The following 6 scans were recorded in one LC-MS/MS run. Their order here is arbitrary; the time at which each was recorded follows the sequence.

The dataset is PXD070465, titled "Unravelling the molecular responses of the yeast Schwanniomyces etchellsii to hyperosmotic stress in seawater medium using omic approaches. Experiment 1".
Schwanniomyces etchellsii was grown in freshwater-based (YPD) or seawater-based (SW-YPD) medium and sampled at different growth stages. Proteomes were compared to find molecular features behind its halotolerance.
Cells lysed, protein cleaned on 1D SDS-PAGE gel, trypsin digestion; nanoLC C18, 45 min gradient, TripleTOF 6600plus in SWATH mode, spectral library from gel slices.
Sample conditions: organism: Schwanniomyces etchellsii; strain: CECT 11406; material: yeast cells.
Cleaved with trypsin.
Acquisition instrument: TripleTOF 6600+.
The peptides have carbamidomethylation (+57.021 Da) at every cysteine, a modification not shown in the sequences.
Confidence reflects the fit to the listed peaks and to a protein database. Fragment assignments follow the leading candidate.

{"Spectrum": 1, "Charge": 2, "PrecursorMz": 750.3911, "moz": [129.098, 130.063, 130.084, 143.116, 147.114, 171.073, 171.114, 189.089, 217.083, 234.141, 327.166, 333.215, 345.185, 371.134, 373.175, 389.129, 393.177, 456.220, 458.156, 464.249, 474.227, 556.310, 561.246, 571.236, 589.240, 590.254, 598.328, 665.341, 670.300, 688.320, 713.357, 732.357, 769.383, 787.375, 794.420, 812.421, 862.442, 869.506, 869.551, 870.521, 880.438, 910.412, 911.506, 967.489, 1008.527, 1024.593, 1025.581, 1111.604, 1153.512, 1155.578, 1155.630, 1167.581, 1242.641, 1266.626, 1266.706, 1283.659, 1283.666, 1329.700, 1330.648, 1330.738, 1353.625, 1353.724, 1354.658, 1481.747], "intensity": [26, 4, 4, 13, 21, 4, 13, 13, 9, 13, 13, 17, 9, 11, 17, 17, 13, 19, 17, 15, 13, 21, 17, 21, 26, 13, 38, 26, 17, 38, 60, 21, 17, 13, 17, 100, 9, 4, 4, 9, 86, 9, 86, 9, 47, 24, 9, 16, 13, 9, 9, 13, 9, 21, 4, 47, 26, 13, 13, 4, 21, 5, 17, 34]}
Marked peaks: 147.114 -> y1, 234.141 -> y2, 333.215 -> y3, 880.438 -> y8, 1008.527 -> y9, 1242.641 -> y11, 665.341 -> y12^2, 171.114 -> b2, 1167.581 -> b11, 1266.626 -> b12, 130.084 -> y1-NH3, 862.442 -> y8-H2O, 327.166 -> b4-H2O, 474.227 -> b5-H2O, 143.116 -> a2
Proposed peptide: AVSSFKPATYDVSK
Conf.: almost certain
Competing matches: nothing close
Retention time: 13.1 min

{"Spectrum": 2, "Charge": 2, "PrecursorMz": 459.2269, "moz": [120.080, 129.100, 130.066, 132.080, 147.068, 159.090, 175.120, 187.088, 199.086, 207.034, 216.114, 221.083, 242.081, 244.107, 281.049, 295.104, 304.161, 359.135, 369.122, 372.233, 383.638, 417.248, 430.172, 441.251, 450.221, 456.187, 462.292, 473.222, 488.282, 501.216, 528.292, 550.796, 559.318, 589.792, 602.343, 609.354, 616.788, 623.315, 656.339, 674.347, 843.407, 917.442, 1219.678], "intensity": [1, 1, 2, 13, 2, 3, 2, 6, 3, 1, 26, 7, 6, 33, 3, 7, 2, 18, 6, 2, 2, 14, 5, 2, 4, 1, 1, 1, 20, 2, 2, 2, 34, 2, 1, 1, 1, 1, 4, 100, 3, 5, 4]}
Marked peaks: 175.120 -> y1, 304.161 -> y2, 417.248 -> y3, 488.282 -> y4, 559.318 -> y5, 674.347 -> y6, 244.107 -> b2, 359.135 -> b3, 430.172 -> b4, 501.216 -> b5, 656.339 -> y6-H2O, 843.407 -> y7-NH3, 216.114 -> a2, 450.221 -> precursor-H2O^2, 917.442 -> precursor, 159.090 -> imm W
Proposed peptide: GWDAALER
Conf.: almost certain
Competing matches: nothing close
Retention time: 16.9 min

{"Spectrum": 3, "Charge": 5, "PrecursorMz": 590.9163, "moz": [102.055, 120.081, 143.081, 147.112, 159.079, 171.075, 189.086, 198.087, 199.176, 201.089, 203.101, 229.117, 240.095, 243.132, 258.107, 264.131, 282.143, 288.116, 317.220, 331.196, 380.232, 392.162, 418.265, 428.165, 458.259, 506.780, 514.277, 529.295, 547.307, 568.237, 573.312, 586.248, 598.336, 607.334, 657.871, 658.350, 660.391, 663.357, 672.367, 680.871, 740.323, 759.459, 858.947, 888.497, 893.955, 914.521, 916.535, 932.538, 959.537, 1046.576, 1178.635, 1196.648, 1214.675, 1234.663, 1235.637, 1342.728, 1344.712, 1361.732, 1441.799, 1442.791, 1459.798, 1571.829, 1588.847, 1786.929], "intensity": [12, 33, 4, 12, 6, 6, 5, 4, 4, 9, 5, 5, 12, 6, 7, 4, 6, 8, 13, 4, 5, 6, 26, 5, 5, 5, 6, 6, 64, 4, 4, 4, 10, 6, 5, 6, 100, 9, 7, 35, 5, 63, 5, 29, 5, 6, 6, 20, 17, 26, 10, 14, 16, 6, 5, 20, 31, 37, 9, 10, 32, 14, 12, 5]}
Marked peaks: 147.112 -> y1, 317.220 -> y3, 418.265 -> y4, 547.307 -> y5, 660.391 -> y6, 759.459 -> y7, 380.232 -> y7^2, 888.497 -> y8, 959.537 -> y9, 1046.576 -> y10, 1234.663 -> y12, 932.538 -> b8, 607.334 -> b11^2, 680.871 -> b12^2, 1459.798 -> b13, 1588.847 -> b14, 858.947 -> b15^2, 529.295 -> y5-H2O, 1344.712 -> y13-H2O, 120.081 -> b2-H2O^2, 914.521 -> b8-H2O, 458.259 -> b8-NH3^2, 506.780 -> b9-NH3^2, 1196.648 -> b11-NH3, 598.336 -> b11-H2O^2, 1342.728 -> b12-H2O, 672.367 -> b12-NH3^2, 1441.799 -> b13-H2O, 1442.791 -> b13-NH3, 1571.829 -> b14-NH3, 1786.929 -> b16-NH3, 893.955 -> b16-NH3^2, 171.075 -> internal-ST-H2O, 189.086 -> internal-ST, 229.117 -> internal-VE, 240.095 -> internal-EQ-H2O, 243.132 -> internal-LE, 258.107 -> internal-EQ, 282.143 -> internal-PPS, 288.116 -> internal-SAE, 102.055 -> imm E
Proposed peptide: QKKPIHAEPPSFVEQSTSAEVLETGIK
Conf.: almost certain
Competing matches: nothing close
Retention time: 20.3 min

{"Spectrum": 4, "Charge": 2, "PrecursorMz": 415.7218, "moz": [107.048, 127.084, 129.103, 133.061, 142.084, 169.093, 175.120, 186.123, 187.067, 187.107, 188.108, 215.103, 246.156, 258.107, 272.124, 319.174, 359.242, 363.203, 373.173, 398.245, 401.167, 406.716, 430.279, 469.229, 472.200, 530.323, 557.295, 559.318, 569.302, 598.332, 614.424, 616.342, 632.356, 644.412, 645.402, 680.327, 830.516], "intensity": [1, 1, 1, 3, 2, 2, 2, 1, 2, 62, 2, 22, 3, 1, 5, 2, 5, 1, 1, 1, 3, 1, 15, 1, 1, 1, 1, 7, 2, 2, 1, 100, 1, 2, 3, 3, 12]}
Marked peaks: 175.120 -> y1, 246.156 -> y2, 359.242 -> y3, 430.279 -> y4, 559.318 -> y5, 616.342 -> y6, 215.103 -> b2, 272.124 -> b3, 401.167 -> b4, 472.200 -> b5, 598.332 -> y6-H2O, 187.107 -> a2, 373.173 -> a4, 406.716 -> precursor-H2O^2, 258.107 -> internal-GEA
Proposed peptide: DVGEAIAR
Conf.: almost certain
Competing matches: nothing close
Retention time: 8.5 min

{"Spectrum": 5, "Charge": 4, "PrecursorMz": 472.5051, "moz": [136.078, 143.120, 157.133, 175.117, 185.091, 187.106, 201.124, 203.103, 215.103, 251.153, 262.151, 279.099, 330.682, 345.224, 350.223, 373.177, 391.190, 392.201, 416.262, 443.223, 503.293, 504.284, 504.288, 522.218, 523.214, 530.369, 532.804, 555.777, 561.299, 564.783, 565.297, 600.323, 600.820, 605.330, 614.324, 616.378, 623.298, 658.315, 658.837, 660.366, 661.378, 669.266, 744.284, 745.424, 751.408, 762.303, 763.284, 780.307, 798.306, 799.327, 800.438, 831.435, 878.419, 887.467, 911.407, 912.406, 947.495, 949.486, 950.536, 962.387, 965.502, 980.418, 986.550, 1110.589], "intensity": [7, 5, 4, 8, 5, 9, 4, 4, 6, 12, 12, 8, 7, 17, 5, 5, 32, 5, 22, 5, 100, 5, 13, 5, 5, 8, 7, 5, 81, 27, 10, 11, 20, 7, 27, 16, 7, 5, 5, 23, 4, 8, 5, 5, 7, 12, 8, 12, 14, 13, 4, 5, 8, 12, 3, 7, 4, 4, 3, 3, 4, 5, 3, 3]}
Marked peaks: 175.117 -> y1, 262.151 -> y2, 391.190 -> y3, 504.284 -> y4, 561.299 -> y5, 660.366 -> y6, 330.682 -> y6^2, 887.467 -> y16^2, 251.153 -> b2, 350.223 -> b3, 751.408 -> b7, 965.502 -> b9, 564.783 -> b10^2, 614.324 -> b11^2, 373.177 -> y3-H2O, 947.495 -> b9-H2O, 555.777 -> b10-H2O^2, 136.078 -> imm Y
Proposed peptide: LHVGDTKVDYVVGLESR
Conf.: almost certain
Competing matches: nothing close
Looks chimeric with: SSTTYEEISAAVR, charge 3, m/z 471.90; its peaks: 345.224 -> y3, 416.262 -> y4, 503.293 -> y5, 616.378 -> y6, 745.424 -> y7
Retention time: 19.6 min

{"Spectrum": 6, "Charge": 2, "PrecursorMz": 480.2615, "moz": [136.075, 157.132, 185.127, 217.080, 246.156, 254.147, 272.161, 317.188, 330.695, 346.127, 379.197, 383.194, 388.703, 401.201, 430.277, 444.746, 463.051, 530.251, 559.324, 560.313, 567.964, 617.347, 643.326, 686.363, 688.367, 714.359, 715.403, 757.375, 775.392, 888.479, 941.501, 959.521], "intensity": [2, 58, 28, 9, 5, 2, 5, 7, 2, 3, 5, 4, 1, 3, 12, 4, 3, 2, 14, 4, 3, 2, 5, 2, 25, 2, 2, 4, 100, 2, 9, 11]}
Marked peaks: 246.156 -> y2, 317.188 -> y3, 430.277 -> y4, 559.324 -> y5, 688.367 -> y6, 775.392 -> y7, 888.479 -> y8, 444.746 -> y8^2, 185.127 -> b2, 272.161 -> b3, 401.201 -> b4, 530.251 -> b5, 643.326 -> b6, 714.359 -> b7, 757.375 -> y7-H2O, 379.197 -> y7-H2O^2, 254.147 -> b3-H2O, 383.194 -> b4-H2O, 157.132 -> a2, 959.521 -> precursor, 217.080 -> internal-SE, 346.127 -> internal-SEE
Proposed peptide: ALSEELAAR
Conf.: almost certain
Competing matches: nothing close
Retention time: 12.7 min